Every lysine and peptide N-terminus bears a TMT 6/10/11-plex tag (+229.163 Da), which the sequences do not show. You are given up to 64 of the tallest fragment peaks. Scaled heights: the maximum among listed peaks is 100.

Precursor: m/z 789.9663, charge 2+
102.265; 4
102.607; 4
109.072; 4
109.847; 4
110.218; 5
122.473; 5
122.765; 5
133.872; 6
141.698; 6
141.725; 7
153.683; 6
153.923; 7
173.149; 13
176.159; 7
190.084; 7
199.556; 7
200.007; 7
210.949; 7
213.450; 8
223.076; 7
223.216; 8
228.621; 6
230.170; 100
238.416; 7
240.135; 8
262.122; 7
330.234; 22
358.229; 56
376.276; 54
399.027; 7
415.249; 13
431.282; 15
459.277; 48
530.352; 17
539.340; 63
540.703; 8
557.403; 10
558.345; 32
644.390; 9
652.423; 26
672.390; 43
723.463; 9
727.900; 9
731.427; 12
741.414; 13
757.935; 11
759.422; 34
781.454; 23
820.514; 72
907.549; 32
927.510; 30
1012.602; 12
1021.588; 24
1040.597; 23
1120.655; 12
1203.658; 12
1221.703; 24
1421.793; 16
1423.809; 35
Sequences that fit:
  QTVNSPAIYK [99%]
Formula: C66[13C]8H121N15[15N]2O20
Monoisotopic mass: 1577.9183 Da
Matched intensity: 75%
Precursor neutral mass: 1577.918 Da
Order not fixed by the main ion series: none
Explained peaks:
102.265; 4 (?)
102.607; 4 (?)
109.072; 4 (?)
109.847; 4 (?)
110.218; 5 (?)
122.473; 5 (?)
122.765; 5 (?)
133.872; 6 (?)
141.698; 6 (?)
141.725; 7 (?)
153.683; 6 (?)
153.923; 7 (?)
173.149; 13 (?)
176.159; 7 (?)
190.084; 7 (?)
199.556; 7 (?)
200.007; 7 (?)
210.949; 7 (?)
213.450; 8 (?)
223.076; 7 (?)
223.216; 8 (?)
228.621; 6 (?)
230.170; 100 (tag ion)
238.416; 7 (?)
240.135; 8 (?)
262.122; 7 (?)
330.234; 22 (a1)
358.229; 56 (b1)
376.276; 54 (y1)
399.027; 7 (?)
415.249; 13 (?)
431.282; 15 (a2)
459.277; 48 (b2)
530.352; 17 (a3)
539.340; 63 (y2)
540.703; 8 (?)
557.403; 10 (?)
558.345; 32 (b3)
644.390; 9 (a4)
652.423; 26 (y3)
672.390; 43 (b4)
723.463; 9 (y4)
727.900; 9 (?)
731.427; 12 (a5)
741.414; 13 (b5-H2O)
757.935; 11 (?)
759.422; 34 (b5)
781.454; 23 (precursor-NH3^2)
820.514; 72 (y5)
907.549; 32 (y6)
927.510; 30 (b7)
1012.602; 12 (a8)
1021.588; 24 (y7)
1040.597; 23 (b8)
1120.655; 12 (y8)
1203.658; 12 (b9)
1221.703; 24 (y9)
1421.793; 16 (?)
1423.809; 35 (?)

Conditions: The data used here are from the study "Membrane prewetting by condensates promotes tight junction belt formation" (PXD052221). Sample source (organism): Canis lupus familiaris. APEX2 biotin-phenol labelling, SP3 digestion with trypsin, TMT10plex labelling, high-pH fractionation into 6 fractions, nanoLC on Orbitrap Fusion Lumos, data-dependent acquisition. Enzyme: trypsin. Instrument used: Orbitrap Fusion Lumos.